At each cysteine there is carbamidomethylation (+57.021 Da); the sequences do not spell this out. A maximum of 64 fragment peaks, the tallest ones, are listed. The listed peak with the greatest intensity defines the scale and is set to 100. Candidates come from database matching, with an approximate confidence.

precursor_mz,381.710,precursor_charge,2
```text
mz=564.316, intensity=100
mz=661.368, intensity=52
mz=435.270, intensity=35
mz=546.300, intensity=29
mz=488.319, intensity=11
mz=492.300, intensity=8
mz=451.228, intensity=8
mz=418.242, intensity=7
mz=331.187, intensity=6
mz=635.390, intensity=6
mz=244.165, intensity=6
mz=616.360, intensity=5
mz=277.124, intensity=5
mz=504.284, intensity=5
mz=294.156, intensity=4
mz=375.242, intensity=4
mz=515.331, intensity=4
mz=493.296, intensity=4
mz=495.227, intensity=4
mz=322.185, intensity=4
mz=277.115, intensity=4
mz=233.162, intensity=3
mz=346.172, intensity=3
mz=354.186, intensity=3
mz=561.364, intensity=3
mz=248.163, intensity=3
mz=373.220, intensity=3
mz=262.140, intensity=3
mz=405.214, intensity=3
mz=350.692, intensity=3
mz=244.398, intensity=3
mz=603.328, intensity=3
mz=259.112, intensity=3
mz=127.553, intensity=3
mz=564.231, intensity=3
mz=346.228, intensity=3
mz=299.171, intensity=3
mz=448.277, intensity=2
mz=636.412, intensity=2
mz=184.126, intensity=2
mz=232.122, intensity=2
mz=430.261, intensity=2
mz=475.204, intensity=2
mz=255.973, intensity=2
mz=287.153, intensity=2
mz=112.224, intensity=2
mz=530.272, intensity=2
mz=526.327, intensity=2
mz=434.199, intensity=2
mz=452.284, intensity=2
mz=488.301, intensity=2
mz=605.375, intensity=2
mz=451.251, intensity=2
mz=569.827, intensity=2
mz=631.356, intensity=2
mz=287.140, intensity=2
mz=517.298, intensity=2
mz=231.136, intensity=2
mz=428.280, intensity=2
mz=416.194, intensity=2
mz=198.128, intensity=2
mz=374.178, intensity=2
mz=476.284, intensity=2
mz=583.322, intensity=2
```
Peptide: TQGTSLR (confidence 65%)
Fragment ions: {"b3": 287.140, "y6-H2O 2+": 322.185, "y6 2+": 331.187, "y3": 375.242, "y4": 476.284, "y6": 661.368}

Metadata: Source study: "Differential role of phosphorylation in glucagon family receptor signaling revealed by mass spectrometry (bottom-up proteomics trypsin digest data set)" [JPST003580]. Species of origin: Homo sapiens. The sample: strain: FreeStyle 293-F; material: cells; treatment: vehicle (DMSO); time: 10 min. The peptides come from proteins digested with trypsin.